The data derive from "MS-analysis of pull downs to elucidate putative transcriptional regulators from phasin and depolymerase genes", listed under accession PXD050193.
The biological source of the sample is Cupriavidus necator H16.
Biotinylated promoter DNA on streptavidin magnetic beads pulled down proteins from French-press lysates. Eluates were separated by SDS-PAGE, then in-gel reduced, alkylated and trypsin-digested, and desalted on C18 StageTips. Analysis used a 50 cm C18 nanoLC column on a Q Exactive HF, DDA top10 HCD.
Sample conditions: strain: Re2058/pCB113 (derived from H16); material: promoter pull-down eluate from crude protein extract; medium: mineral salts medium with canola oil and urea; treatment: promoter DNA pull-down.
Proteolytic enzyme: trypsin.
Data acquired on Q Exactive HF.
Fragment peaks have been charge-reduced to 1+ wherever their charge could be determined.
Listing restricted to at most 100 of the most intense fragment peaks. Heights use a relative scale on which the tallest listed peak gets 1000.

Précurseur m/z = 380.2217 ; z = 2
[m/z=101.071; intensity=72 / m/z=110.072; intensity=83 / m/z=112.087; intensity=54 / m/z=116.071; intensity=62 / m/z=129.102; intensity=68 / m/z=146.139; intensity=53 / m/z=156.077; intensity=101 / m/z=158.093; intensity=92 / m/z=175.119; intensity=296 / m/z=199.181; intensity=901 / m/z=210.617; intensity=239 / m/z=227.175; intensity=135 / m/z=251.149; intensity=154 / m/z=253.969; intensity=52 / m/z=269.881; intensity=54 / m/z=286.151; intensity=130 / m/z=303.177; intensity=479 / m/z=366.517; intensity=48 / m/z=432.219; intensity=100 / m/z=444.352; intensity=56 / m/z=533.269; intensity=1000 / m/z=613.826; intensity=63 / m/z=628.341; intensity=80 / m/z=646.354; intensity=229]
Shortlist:
* ILDTAAR, probability 85%
Chemical formula: C32H58N10O11 | Error: +0.3 ppm | Bond coverage: 3 of 6 | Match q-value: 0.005 | Source protein: TetR/AcrR family transcriptional regulator (H16_B1099, Q0K284) | Location: 10-16 | Species: Cupriavidus necator | Stretches of unproven order: D3-A6
Interpreted peaks:
m/z 112.087: imm. R-NH3
m/z 158.093: y1-NH3
m/z 175.119: y1
m/z 199.181: a2
m/z 227.175: b2
m/z 533.269: y5
m/z 628.341: y6-H2O
m/z 646.354: y6